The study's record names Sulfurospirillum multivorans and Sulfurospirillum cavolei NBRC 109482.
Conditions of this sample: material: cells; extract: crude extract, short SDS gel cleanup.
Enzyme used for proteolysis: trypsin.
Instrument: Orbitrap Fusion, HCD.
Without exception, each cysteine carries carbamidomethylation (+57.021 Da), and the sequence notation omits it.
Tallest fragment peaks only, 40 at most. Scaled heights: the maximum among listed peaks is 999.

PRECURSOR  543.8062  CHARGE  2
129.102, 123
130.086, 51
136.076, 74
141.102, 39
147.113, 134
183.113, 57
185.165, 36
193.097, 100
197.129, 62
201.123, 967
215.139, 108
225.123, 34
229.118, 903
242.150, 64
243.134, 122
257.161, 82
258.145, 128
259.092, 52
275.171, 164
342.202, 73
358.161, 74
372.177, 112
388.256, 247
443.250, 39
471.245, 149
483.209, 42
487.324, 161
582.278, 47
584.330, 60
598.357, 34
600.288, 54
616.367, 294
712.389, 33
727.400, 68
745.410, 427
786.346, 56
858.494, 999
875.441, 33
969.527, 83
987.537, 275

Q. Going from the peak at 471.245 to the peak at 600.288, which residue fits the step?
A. The residue mass of glutamate (E) is 129.043, which matches the gap of 129.043.

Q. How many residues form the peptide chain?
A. It has 9 residues.

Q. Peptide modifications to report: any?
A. None to report.

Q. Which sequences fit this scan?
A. VELEEVLQK
Match confidence: 99%
Other contenders: none in contention

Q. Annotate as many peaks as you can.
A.
* 858.494 = y7
* 201.123 = a2
* 229.118 = b2
* 745.410 = y6
* 616.367 = y5
* 987.537 = y8
* 388.256 = y3
* 275.171 = y2
* 487.324 = y4
* 471.245 = b4
* 147.113 = y1
* 258.145 = y2-NH3
* 129.102 = y1-H2O
* 243.134 = int(EL)
* 372.177 = int(ELE)
* 215.139 = int(EL-CO)
* 969.527 = y8-H2O
* 257.161 = y2-H2O
* 358.161 = int(EEV)
* 342.202 = b3
* 727.400 = y6-H2O
* 242.150 = int(LQ)
* 600.288 = b5
* 259.092 = int(EE)
* 130.086 = y1-NH3
* 582.278 = b5-H2O
* 443.250 = a4
* 225.123 = int(EL-H2O)
* 598.357 = y5-H2O

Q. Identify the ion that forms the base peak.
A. At m/z 858.494: y7, corresponding to the last 7 residues (LEEVLQK), charge 1+.

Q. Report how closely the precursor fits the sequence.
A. With a calculated m/z of 543.8057, the error comes to +0.9 ppm.

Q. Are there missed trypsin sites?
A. None were missed.

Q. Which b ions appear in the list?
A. b2, b3, b4 and b5.